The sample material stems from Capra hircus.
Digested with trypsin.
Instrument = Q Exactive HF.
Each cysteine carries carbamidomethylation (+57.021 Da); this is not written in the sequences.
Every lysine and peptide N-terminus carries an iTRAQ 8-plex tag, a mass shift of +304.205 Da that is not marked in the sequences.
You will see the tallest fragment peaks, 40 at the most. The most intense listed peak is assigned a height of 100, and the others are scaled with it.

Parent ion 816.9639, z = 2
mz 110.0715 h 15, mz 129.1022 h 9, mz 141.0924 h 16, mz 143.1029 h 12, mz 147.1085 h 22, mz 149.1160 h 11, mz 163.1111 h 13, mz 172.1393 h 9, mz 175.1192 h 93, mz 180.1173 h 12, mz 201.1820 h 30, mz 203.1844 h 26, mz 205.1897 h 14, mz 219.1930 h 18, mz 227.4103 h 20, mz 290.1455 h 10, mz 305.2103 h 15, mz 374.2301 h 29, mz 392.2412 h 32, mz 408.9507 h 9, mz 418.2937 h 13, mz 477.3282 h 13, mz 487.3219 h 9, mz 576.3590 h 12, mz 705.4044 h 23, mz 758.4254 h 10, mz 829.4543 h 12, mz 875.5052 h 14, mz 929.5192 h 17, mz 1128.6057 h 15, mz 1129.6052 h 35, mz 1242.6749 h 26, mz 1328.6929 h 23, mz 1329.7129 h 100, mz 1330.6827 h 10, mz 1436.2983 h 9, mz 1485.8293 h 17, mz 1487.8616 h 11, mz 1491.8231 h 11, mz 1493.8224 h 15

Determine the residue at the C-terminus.
Residue: arginine (R).

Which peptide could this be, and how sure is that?
  SLAEVANQLLDR, probability 99%

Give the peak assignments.
175.1192 [y1]; 290.1455 [y2]; 758.4254 [y6]; 829.4543 [y7]; 1128.6057 [y10]; 392.2412 [b1]; 576.3590 [b3]; 705.4044 [b4]; 875.5052 [b6]; 487.3219 [b2-18]; 477.3282 [a2]; 305.2103 [intact tag]

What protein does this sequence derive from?
Anion exchange protein (SLC4A1, A0A452E115), residues 185 to 196; number of other genes with the same peptide: 6.

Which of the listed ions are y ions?
y1, y2, y6, y7 and y10.